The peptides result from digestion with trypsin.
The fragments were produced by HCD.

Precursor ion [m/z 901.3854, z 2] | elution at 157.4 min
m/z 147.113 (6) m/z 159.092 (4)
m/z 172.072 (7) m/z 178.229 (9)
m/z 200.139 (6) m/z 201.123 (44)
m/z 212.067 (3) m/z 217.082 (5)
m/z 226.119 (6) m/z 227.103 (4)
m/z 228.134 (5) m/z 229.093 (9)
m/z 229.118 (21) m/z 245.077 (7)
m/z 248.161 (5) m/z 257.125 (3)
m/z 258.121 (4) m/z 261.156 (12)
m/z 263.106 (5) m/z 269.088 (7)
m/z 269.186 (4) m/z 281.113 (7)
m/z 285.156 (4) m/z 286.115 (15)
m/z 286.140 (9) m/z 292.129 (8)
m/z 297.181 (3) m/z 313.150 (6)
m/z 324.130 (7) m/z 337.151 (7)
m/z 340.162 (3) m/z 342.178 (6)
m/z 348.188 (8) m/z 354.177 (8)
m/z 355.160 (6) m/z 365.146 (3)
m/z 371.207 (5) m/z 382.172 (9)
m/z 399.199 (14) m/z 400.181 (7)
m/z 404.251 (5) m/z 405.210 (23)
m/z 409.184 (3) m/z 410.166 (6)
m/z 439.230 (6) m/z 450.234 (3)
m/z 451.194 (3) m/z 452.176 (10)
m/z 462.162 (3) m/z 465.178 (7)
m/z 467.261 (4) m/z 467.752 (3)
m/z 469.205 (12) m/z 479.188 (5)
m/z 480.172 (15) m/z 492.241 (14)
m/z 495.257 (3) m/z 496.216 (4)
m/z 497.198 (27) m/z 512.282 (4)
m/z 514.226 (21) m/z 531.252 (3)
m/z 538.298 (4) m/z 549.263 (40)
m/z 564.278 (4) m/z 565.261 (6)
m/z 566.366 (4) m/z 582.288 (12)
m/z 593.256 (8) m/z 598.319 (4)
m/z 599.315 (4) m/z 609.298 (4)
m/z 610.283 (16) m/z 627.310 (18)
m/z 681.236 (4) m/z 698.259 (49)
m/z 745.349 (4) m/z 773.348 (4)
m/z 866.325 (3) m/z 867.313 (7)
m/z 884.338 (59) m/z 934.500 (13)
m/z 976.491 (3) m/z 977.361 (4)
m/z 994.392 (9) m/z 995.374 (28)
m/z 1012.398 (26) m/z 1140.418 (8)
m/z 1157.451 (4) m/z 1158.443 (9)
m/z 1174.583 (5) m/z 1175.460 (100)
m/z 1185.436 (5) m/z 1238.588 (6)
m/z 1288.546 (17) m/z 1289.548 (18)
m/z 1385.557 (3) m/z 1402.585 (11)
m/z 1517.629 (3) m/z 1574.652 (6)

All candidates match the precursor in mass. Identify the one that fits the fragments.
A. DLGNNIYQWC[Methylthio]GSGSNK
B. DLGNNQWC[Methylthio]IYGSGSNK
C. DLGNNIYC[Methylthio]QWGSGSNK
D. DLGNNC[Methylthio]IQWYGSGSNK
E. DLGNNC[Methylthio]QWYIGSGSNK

Option A: DLGNNIYQWC[Methylthio]GSGSNK.

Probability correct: 99%
What each peak is:
147.113 → y1
159.092 → Imm-W
172.072 → internal GN
200.139 → internal NI-CO
201.123 → a2
228.134 → internal NI
229.093 → internal NN
229.118 → b2
261.156 → y2
285.156 → internal LGN
286.115 → internal GNN
286.140 → b3
292.129 → internal YQ
342.178 → internal NNI
348.188 → y3
382.172 → b4-H2O
399.199 → internal LGNN
400.181 → b4
405.210 → y4
492.241 → y5
496.216 → b5-H2O
497.198 → b5-NH3
514.226 → b5
531.252 → y6-H2O
549.263 → y6
599.315 → a6
609.298 → b6-H2O
610.283 → b6-NH3
627.310 → b6
681.236 → y7-NH3
698.259 → y7
773.348 → b7-NH3
866.325 → y8-H2O
867.313 → y8-NH3
884.338 → y8
994.392 → y9-H2O
995.374 → y9-NH3
1012.398 → y9
1157.451 → y10-H2O
1158.443 → y10-NH3
1175.460 → y10
1288.546 → y11
1289.548 → y11 13C
1385.557 → y12-NH3
1402.585 → y12